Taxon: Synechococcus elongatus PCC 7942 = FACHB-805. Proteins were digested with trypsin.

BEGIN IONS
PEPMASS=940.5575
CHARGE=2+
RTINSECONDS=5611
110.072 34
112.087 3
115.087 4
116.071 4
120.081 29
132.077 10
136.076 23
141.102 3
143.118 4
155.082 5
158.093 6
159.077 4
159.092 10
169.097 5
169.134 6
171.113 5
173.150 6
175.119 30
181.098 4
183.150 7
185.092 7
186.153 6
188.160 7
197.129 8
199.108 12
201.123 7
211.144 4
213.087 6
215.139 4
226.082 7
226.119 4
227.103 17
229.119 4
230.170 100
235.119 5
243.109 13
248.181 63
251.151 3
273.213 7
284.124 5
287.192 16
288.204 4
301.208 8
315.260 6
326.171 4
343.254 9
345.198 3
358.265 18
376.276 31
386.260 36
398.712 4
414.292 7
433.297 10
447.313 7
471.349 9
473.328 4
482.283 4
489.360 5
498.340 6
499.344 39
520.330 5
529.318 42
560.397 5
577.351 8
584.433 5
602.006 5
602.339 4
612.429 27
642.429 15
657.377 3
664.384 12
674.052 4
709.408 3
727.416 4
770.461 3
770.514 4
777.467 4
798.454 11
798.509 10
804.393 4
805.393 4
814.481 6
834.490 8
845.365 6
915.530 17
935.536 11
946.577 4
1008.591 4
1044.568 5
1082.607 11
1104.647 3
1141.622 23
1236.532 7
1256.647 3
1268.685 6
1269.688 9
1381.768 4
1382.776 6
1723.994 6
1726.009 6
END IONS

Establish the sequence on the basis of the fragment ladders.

Precursor m/z 940.5575 at 2+ works out to 1879.100 Da neutral mass.

In the y series, reading runs from the C-terminus and begins at water plus a proton (19.018):
y1 376.276: +357.258 = K(+229.16)
y2 433.297: +57.021 = G
y3 520.330: +87.033 = S
y4 577.351: +57.021 = G
y5 664.384: +87.033 = S
y6 777.467: +113.083 = L/I
y7 834.490: +57.023 = G
y8 935.536: +101.046 = T
y9 1082.607: +147.071 = F
y10 1268.685: +186.078 = W
y11 1381.768: +113.083 = L/I
Last y ion to MH+: 498.34 = a gap, perhaps L/I + R, after taking off the terminal +229.16

b ions: N-terminus first, starting mass one proton (1.007):
b1 287.192: +286.185 = G with the terminal +229.16
b2 386.260: +99.068 = V
b3 499.344: +113.084 = L/I
b4 612.429: +113.085 = L/I
b5 798.509: +186.080 = W

[+229.1629]-GVILWFTGLSGSGK[+229.1629] is the matched peptide, and its calculated mass is 1879.097 Da. The steps do not tell L from I, so the letters chosen there are not shown by the ladders.

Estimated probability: 0.99
Annotated peaks:
120.081  imm F
159.092  imm W
230.170  cleaved tag
287.192  b1
358.265  a2
376.276  y1
386.260  b2
433.297  y2
471.349  a3
499.344  b3
520.330  y3
577.351  y4
584.433  a4
612.429  b4
664.384  y5
770.514  a5
777.467  y6
798.509  b5
834.490  y7
935.536  y8
1082.607  y9
1268.685  y10
1269.688  y10 13C
1381.768  y11